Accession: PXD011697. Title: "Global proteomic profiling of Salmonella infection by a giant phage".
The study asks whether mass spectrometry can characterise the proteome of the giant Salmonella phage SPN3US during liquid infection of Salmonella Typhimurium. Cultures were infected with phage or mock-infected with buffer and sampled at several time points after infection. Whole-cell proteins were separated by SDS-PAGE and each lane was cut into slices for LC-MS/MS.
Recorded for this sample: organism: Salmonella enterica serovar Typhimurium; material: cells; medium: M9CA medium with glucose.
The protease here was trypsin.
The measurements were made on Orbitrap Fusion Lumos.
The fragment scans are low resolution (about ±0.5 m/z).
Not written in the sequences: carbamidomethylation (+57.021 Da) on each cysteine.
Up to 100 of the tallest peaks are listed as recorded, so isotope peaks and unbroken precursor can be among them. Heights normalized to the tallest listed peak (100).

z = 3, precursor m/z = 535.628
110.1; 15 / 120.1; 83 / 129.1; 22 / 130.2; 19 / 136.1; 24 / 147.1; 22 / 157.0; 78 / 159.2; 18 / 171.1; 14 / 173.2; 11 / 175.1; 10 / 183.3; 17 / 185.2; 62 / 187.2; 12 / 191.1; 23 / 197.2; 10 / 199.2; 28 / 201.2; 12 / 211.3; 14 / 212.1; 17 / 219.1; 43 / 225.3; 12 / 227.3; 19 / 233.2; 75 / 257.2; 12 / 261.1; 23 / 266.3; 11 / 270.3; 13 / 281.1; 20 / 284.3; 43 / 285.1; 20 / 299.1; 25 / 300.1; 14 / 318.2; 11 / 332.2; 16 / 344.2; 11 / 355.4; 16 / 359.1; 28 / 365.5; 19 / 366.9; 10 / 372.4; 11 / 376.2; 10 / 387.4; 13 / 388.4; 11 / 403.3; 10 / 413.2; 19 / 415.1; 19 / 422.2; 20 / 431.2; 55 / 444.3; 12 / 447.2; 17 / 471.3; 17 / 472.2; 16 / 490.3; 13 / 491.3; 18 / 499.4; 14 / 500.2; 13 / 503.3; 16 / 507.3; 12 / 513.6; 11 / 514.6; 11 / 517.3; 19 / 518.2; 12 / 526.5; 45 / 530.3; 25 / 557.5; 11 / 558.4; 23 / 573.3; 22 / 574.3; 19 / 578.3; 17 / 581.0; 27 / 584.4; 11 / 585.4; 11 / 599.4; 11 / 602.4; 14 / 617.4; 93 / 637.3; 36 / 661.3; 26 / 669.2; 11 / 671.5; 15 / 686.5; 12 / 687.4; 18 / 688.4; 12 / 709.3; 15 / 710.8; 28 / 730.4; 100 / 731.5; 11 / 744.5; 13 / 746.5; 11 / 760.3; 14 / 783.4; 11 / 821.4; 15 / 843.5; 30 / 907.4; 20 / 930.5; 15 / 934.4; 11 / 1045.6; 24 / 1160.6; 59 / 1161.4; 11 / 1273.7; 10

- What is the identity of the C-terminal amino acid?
  Lysine, K.

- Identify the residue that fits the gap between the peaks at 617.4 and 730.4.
  They sit 113.0 apart, and that matches leucine or isoleucine (L/I) (residue mass 113.1).

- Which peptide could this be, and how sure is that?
  IAFIDDSILSVFHK
Conf.: high, 99%
Next best: none found

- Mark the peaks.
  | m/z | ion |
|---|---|
| 147.1 | y1 |
| 284.3 | y2 |
| 431.2 | y3 |
| 530.3 | y4 |
| 617.4 | y5 |
| 730.4 | y6 |
| 843.5 | y7 |
| 422.2 | y7^2 |
| 930.5 | y8 |
| 1045.6 | y9 |
| 1160.6 | y10 |
| 581.0 | y10^2 |
| 1273.7 | y11 |
| 637.3 | y11^2 |
| 746.5 | y13^2 |
| 185.2 | b2 |
| 332.2 | b3 |
| 129.1 | y1-H2O |
| 599.4 | y5-H2O |
| 157.0 | a2 |
| 110.1 | imm(H) |
| 120.1 | imm(F) |
| 731.5 | y6 M+1 |
| 1161.4 | y10 M+1 |

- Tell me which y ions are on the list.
  y1, y2, y3, y4, y5, y6, y7, y8, y9, y10, y11 and y13.

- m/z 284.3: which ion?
  For m/z 284.3, the assignment is y2: the last 2 residues (HK), charge 1+.

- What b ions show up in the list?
  b2 and b3.